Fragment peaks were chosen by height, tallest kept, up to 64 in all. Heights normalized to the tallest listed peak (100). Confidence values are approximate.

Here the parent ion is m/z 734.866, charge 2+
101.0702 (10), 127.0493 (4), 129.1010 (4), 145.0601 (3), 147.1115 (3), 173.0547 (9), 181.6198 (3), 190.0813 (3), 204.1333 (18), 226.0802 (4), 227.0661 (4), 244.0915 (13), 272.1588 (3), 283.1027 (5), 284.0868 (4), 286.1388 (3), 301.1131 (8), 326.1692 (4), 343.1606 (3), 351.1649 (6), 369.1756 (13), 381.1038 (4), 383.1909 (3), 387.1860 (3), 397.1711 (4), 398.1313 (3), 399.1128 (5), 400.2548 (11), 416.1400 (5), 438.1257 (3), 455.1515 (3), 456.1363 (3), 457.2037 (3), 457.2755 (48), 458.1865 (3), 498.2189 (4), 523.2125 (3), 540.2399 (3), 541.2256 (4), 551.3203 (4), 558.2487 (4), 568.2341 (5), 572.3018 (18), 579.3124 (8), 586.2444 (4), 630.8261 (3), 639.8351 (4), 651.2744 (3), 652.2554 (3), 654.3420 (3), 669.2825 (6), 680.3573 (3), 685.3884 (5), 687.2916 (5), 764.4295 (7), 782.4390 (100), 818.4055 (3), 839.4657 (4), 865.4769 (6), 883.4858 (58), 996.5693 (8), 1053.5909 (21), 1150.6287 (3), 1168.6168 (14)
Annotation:
y1+ +K: 147.1115
y2+ +G: 204.1333
y4+ +PV: 400.2548
y5+ +G: 457.2755
y6+ +D: 572.3018
y7+ +L: 685.3884
y8+ +P: 782.4390
y9+ +T: 883.4858
y10+ +L: 996.5693
y11+ +G: 1053.5909
y12+ +D: 1168.6168
b2+ +GD: 173.0547
b3+ +Q: 301.1131
b4+ +D: 416.1400
b6+ +GL: 586.2444
b7+ +T: 687.2916
y1-H2O+: 129.1010
y8-H2O+: 764.4295
y9-H2O+: 865.4769
y13-H2O++: 639.8351
b3-H2O+: 283.1027
b3-NH3+: 284.0868
b4-H2O+: 398.1313
b4-NH3+: 399.1128
b5-H2O+: 455.1515
b5-NH3+: 456.1363
b6-H2O+: 568.2341
b7-H2O+: 669.2825
a2+: 145.0601
a6+: 558.2487
DQ internal: 244.0915
GLT internal: 272.1588
DGL internal: 286.1388
PLD internal: 326.1692
DGPV internal: 369.1756
PLDG internal: 383.1909
DGLT internal: 387.1860
PLDGPV internal: 579.3124
Imm-Q: 101.0702
ID: GDQDGLTPLDGPVGK
Estimated confidence: almost certain, 99%
Not ruled out: none
Molecular formula: C62H101N17O24; Intensity explained: 84%; Cleavages seen: 12 of 14; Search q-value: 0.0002; Observed mass: 1467.717 Da; Termini: one end was not made by the enzyme; Order not shown by the fragments: G1-D2, P12-V13

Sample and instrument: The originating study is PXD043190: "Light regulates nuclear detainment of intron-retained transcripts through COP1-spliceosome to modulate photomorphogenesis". Material from Arabidopsis thaliana was analysed. Recorded for this sample: genotype: DCS2 overexpression (YFP tag); treatment: immunoprecipitation bait DCS2 (YFP tag). Proteins were subjected to digestion with trypsin. Instrument = Orbitrap Fusion; fragmentation = HCD.